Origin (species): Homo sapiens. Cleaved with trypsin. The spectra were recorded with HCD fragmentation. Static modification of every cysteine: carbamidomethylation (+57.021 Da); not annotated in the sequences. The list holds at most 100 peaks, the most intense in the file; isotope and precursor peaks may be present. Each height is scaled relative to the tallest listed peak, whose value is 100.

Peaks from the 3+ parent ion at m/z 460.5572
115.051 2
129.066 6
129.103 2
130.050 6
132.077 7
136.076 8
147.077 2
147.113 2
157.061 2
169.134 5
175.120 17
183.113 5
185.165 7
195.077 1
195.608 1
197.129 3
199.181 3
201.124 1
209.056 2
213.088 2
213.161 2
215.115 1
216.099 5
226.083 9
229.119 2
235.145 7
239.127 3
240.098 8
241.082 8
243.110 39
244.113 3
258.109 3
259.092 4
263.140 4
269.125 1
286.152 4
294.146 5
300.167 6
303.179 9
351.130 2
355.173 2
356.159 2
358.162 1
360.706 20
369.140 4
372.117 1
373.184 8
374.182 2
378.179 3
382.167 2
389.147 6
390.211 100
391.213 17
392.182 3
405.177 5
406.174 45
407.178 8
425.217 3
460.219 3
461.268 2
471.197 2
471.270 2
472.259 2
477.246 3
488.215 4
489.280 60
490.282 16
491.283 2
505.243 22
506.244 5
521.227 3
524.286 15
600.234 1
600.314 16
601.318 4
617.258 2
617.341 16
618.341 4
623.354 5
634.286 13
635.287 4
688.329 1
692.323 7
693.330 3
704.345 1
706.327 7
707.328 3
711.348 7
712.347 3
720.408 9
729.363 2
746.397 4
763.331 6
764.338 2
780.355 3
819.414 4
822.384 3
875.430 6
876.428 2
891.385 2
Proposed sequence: NQYVEEQVSQR (firm, 99%)
Modifications: none | Elemental formula: C57H90N18O22 | Explained intensity: 73% | Bond coverage: 9 of 10 | Order not fixed by the main ion series: N1-Q2
Peak identities:
- immonium Y, 136.076
- y1, 175.120
- y3++, 195.608
- int VE-CO, 201.124
- a2, 215.115
- int SQ, 216.099
- b2-NH3, 226.083
- int VE, 229.119
- int YV-CO, 235.145
- int EQ-H2O, 240.098
- int EE-H2O, 241.082
- b2, 243.110
- b2 isotope, 244.113
- int EQ, 258.109
- int EE, 259.092
- int YV, 263.140
- y2-NH3, 286.152
- y5-H2O++, 300.167
- y2, 303.179
- int VEE, 358.162
- y3-NH3, 373.184
- a3, 378.179
- b3-NH3, 389.147
- y3, 390.211
- y3 isotope, 391.213
- int YVE, 392.182
- b3, 406.174
- b3 isotope, 407.178
- y4-H2O, 471.270
- a4, 477.246
- b4-NH3, 488.215
- y4, 489.280
- y4 isotope, 490.282
- y4 2nd isotope, 491.283
- b4, 505.243
- b4 isotope, 506.244
- int YVEE, 521.227
- y5-NH3, 600.314
- y5-NH3 isotope, 601.318
- b5-NH3, 617.258
- y5, 617.341
- y5 isotope, 618.341
- b5, 634.286
- b5 isotope, 635.287
- b6, 763.331
- b6 isotope, 764.338
- y7, 875.430
- y7 isotope, 876.428
- b7, 891.385